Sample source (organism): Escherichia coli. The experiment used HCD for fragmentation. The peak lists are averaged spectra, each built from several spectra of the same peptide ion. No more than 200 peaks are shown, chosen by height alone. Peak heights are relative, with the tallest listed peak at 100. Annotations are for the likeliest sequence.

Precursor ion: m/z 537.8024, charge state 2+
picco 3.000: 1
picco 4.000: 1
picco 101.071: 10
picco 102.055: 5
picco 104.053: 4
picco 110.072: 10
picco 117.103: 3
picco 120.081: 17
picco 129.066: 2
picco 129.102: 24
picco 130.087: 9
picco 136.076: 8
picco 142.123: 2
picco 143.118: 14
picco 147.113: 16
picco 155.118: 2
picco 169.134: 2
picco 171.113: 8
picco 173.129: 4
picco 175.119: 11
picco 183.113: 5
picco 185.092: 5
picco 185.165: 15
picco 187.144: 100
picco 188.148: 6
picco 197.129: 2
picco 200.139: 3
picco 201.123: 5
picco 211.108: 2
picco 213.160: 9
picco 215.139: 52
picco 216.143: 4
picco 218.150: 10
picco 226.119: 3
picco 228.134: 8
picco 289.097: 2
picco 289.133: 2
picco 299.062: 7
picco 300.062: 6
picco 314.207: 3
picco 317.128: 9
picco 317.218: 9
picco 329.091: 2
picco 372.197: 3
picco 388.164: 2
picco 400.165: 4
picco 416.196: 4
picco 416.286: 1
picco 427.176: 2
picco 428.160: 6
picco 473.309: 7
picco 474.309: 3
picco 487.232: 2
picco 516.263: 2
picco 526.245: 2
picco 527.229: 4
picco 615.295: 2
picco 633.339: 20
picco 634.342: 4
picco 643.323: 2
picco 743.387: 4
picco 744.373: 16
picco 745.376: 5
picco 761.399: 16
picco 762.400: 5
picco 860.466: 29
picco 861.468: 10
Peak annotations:
147.113,y1 +K
218.150,y2 +A
317.218,y3 +V
416.286,y4 +V
473.309,y5 +G
633.339,y6 +C[Carbamidomethyl]
761.399,y7 +Q
860.466,y8 +V
215.139,b2 +TL
314.207,b3 +V
129.102,y1-H2O
130.087,y1-NH3
200.139,y2-H2O
201.123,y2-NH3
744.373,y7-NH3
197.129,b2-H2O
187.144,a2
143.118,VA-CO internal
171.113,VA internal
185.165,LV-CO internal
213.160,LV internal
228.134,VQ internal
289.097,QC[Carbamidomethyl] internal
317.128,C[Carbamidomethyl]GV internal
388.164,VQC[Carbamidomethyl] internal
416.196,C[Carbamidomethyl]GVV internal
101.071,immonium Q
188.148,a2 iso1
216.143,b2 iso1
474.309,y5 iso1
634.342,y6 iso1
745.376,y7-NH3 iso1
762.400,y7 iso1
861.468,y8 iso1
Suggested sequence: TLVQC[Carbamidomethyl]GVVAK [high]
PTMs: carbamidomethylation on C5 | Molecular formula: C46H83N13O14S | Monoisotopic mass: 1073.5903 Da | Matched intensity: 76% | Taxon: Escherichia coli | Order not fixed by the main ion series: T1-L2